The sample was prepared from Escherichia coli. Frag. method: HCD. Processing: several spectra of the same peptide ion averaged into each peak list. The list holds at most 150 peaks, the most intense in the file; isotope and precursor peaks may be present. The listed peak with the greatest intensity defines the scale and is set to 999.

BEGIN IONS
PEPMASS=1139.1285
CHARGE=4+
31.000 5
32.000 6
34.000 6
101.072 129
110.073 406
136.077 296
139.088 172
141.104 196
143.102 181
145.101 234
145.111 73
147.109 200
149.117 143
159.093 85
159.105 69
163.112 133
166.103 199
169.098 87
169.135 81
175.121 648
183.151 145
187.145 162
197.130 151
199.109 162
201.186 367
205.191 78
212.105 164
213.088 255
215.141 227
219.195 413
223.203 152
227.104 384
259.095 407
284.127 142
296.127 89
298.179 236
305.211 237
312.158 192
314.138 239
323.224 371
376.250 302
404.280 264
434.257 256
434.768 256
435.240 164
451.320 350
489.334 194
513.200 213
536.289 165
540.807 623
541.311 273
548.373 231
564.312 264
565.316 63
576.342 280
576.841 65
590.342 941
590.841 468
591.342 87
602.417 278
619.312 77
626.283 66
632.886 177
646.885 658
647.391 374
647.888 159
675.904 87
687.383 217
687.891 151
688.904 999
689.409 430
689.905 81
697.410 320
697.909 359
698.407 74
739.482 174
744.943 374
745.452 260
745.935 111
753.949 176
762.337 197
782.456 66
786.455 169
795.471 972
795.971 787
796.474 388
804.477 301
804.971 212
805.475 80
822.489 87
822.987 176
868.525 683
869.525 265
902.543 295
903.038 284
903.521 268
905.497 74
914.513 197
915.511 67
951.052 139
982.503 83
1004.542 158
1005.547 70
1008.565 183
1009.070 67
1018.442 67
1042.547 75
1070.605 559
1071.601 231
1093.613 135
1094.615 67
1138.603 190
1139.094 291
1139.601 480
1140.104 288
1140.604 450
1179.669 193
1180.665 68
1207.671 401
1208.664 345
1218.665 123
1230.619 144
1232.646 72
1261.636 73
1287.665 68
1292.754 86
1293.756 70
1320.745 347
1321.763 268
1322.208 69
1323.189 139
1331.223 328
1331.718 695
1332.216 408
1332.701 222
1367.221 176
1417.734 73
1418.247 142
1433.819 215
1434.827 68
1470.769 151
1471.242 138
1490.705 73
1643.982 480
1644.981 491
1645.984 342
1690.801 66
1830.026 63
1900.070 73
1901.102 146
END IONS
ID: (itraq8)-ALLHEPDVLTLTLTAPESYGIDAGQPLILHGVQVGQVIDR (very strong, 99%)
Elemental formula: C198[13C]7H334N53[15N]O62; Monoisotopic mass: 4552.4848 Da; Intensity explained: 61%; Species: Escherichia coli; Order taken from the database: P6-D7, L13-A15, P16-D22, A23-Q25, P26-L27, G31-V32, G35-D39
Ions assigned: imm Q at 101.072, imm H at 110.073, imm Y at 136.077, int. AP-CO at 141.104, int. AP at 169.098, y1 at 175.121, int. LT-CO at 187.145, int. LT-H2O at 197.130, int. EP-CO at 199.109, int. PD at 213.088, int. LT at 215.141, int. EP at 227.104, int. PES-H2O at 296.127, tag ion at 305.211, int. PDV at 312.158, int. PES at 314.138, b1 at 376.250, b5 2+ at 434.768, b2 at 489.334, b7 2+ at 540.807, b7 2+ M+1 at 541.311, b8 2+ at 590.342, b8 2+ M+1 at 590.841, b8 2+ M+2 at 591.342, b3 at 602.417, b9 2+ at 646.885, b9 2+ M+1 at 647.391, b9 2+ M+2 at 647.888, y6 at 687.383, b10 2+ at 697.410, b10 2+ M+1 at 697.909, b10 2+ M+2 at 698.407, b4 at 739.482, b11-H2O 2+ at 744.943, b11-H2O 2+ M+1 at 745.452, b11 2+ at 753.949, y7 at 786.455, b12-H2O 2+ at 795.471, b12-H2O 2+ M+1 at 795.971, b12-H2O 2+ M+2 at 796.474, b12 2+ at 804.477, b12 2+ M+1 at 804.971, b12 2+ M+2 at 805.475, y15 2+ at 822.489, b5 at 868.525, b5 M+1 at 869.525, b14-H2O 2+ at 902.543, b14-H2O 2+ M+1 at 903.038, y8 at 914.513, y8 M+1 at 915.511, y10 at 1070.605, y10 M+1 at 1071.601, b8 at 1179.669, b8 M+1 at 1180.665, y11 at 1207.671, y11 M+1 at 1208.664, b9 at 1292.754, b9 M+1 at 1293.756, y12 at 1320.745, y12 M+1 at 1321.763, y25-H2O 2+ at 1322.208, y25 2+ at 1331.223, y25 2+ M+1 at 1331.718, y25 2+ M+2 at 1332.216, y25 2+ M+3 at 1332.701, y13 at 1433.819, y13 M+1 at 1434.827, y15 at 1643.982, y15 M+1 at 1644.981, y15 M+2 at 1645.984, y18 at 1900.070, y18 M+1 at 1901.102